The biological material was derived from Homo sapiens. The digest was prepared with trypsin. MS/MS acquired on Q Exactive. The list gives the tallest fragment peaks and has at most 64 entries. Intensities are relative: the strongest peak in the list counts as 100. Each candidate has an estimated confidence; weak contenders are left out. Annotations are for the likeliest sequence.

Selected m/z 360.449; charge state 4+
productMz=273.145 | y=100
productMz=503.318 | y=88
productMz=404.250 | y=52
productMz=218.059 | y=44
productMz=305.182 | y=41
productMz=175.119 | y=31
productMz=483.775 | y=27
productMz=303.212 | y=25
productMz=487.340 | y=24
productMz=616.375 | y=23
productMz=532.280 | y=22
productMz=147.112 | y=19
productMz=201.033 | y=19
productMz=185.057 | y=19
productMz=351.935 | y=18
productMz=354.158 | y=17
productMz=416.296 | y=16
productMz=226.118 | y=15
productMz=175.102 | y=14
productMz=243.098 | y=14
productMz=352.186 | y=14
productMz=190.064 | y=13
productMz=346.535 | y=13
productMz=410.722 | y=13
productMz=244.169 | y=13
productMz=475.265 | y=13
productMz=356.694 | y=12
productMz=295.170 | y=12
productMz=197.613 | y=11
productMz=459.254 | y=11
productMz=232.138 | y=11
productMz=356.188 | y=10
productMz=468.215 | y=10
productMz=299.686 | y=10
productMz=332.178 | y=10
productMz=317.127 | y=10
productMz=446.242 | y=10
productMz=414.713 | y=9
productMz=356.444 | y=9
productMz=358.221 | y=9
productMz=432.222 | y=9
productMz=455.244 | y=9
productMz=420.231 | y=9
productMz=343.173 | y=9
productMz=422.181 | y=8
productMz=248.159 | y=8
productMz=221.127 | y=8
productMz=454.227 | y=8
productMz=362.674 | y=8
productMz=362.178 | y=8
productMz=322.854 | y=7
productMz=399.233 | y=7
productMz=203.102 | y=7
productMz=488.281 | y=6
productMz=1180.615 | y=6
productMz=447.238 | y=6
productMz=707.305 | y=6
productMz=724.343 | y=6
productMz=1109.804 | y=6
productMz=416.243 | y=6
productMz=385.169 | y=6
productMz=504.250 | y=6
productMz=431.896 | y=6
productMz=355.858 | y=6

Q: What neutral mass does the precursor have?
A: Evaluating 4 × (m/z − 1.00728) gives 1437.767 Da.

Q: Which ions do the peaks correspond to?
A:
  175.12 y1
  303.21 y2
  416.30 y3
  487.34 y4
  244.17 y4++
  616.38 y5
  358.22 y6++
  459.25 y8++
  197.61 b3++
  724.34 b6
  362.67 b6++
  299.69 y5-H2O++
  707.31 b6-NH3
  354.16 b6-NH3++
  468.22 b8-NH3++
  356.19 precursor-NH3++++

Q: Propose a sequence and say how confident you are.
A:
1. KQHQSDVEALKR: 99%